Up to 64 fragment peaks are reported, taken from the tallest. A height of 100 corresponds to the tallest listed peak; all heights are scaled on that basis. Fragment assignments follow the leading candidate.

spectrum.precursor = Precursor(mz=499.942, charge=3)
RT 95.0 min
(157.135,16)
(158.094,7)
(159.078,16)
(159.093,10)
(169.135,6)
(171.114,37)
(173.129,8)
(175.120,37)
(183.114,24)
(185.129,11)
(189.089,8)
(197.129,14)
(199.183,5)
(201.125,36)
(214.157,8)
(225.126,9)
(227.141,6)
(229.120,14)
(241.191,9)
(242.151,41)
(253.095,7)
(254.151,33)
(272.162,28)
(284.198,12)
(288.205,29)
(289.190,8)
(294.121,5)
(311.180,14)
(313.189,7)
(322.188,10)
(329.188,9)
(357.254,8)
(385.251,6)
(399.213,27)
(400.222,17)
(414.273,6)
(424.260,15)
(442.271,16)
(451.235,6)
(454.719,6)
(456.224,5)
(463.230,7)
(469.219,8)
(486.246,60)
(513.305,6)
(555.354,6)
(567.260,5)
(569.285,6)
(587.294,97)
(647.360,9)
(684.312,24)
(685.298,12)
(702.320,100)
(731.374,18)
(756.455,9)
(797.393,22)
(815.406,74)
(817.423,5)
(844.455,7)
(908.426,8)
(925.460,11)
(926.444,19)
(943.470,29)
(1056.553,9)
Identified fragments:
157.135  internal AL-CO
158.094  y1-NH3
159.078  internal SA
171.114  b2
173.129  internal IS-CO
175.120  y1
183.114  internal IS-H2O
185.129  internal AL
189.089  internal TS
201.125  internal IS
214.157  internal LQ-CO
229.120  internal LD
242.151  internal LQ
254.151  internal ISA-H2O
272.162  internal ISA
284.198  b3
313.189  internal ALQ
385.251  internal LISA
399.213  y3
400.222  internal SALQ
414.273  a5
424.260  b5-H2O
442.271  b5
463.230  y8-H2O^2
469.219  y4-NH3
486.246  y4
555.354  b6
569.285  y5-H2O
587.294  y5
684.312  y6-H2O
685.298  y6-NH3
702.320  y6
797.393  y7-H2O
815.406  y7
925.460  y8-H2O
926.444  y8-NH3
943.470  y8
1056.553  y9
Candidates:
1) GLISALQLDTSAH[Oxidation]R	0.75
2) another sequence or form	0.25
Measured neutral mass: 1496.804 Da

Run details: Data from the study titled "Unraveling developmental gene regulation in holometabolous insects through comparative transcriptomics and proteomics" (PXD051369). The material is from Bombyx mori. Experimental condition: material: whole animal; time: egg, freshly laid (white); stage: egg. Digestion of the proteins employed trypsin. Instrument and fragmentation method: Orbitrap Exploris 480, HCD.